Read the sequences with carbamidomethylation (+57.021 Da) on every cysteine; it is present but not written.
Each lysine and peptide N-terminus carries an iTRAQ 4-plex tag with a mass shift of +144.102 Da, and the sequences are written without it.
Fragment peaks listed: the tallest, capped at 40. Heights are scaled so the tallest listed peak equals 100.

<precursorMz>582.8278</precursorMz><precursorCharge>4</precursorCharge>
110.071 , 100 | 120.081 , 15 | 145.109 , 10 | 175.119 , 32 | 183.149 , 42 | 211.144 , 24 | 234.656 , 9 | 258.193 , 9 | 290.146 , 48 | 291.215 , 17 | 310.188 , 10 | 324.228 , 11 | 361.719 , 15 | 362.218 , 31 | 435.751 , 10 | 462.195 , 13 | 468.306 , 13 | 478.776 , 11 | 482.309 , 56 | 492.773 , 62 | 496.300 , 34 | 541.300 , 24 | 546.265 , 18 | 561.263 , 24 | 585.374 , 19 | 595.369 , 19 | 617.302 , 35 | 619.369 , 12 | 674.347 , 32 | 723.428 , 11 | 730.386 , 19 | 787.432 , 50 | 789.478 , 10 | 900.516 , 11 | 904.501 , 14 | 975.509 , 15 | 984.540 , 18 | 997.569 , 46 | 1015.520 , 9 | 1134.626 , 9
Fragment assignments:
| m/z | ion |
|---|---|
| 175.119 | y1 +R |
| 290.146 | y2 +D |
| 462.195 | y4 +GD |
| 561.263 | y5 +V |
| 674.347 | y6 +I |
| 787.432 | y7 +I |
| 900.516 | y8 +I |
| 997.569 | y9 +P |
| 1134.626 | y10 +H |
| 258.193 | b1 +I |
| 496.300 | b3 +TH |
| 595.369 | b4 +V |
| 723.428 | b5 +Q |
| 362.218 | b5(2+) |
| 435.751 | b6(2+) +F |
| 984.540 | b7 +N |
| 492.773 | b7(2+) |
| 541.300 | b8(2+) +P |
| 468.306 | a3 |
| 183.149 | internal PI-28 |
| 211.144 | internal PI |
| 324.228 | internal PII |
| 110.071 | H immonium |
| 120.081 | F immonium |
| 145.109 | whole tag |
Sequence: ITHVQFNPIHPIIIVGDDR
Probability correct: 99%
Mods: only the fixed ones
Elemental formula: C104[13C]3H170N29[15N]O28
Mass error: -2.2 ppm
Cleavages seen: 16 of 18
From protein: Dynein axonemal intermediate chain 1 (Dnai1, Q8C0M8)
Organism: Mus musculus
Observed mass: 2327.282 Da

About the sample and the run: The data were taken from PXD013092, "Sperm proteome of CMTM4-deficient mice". Species: Mus musculus. Recorded for this sample: material: sperm; itraq mix: Cmtm4 knockout and wild type. Proteins were proteolysed with trypsin. The instrument was Q Exactive.